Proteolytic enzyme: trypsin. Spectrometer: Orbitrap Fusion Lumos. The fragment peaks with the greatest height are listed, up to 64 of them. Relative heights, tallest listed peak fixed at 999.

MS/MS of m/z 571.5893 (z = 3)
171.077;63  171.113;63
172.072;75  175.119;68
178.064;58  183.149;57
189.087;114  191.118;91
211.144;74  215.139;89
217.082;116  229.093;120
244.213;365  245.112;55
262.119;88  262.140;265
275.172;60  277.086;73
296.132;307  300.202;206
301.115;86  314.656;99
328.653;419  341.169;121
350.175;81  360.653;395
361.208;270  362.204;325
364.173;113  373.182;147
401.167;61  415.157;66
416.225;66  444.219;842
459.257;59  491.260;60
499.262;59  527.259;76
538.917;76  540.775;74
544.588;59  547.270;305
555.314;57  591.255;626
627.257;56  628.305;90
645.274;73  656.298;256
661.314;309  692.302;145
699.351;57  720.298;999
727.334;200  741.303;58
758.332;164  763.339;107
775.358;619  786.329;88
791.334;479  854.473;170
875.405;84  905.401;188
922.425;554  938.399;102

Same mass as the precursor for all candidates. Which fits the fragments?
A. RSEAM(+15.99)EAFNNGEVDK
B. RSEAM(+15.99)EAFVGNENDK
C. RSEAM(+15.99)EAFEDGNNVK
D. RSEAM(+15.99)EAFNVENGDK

RSEAM(+15.99)EAFNNGEVDK (A). b and y ions that find a matching peak: 14 for A, 11 for B, 10 for C and 12 for D.

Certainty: near certain
Fragment ions:
262.140: y2
361.208: y3
547.270: y5
661.314: y6
775.358: y7
922.425: y8
373.182: b3
444.219: b4
591.255: b5
296.132: b5++
720.298: b6
360.653: b6++
791.334: b7
938.399: b8
245.112: y2-NH3
758.332: y7-NH3
905.401: y8-NH3
527.259: b5-CH4SO
656.298: b6-CH4SO
727.334: b7-CH4SO
416.225: a4
692.302: a6
763.339: a7
172.072: int NG
189.087: int SE-CO
217.082: int SE
229.093: int NN
262.119: int FN
277.086: int M(+15.99)E
301.115: int NGE
401.167: int GEVD
415.157: int NNGE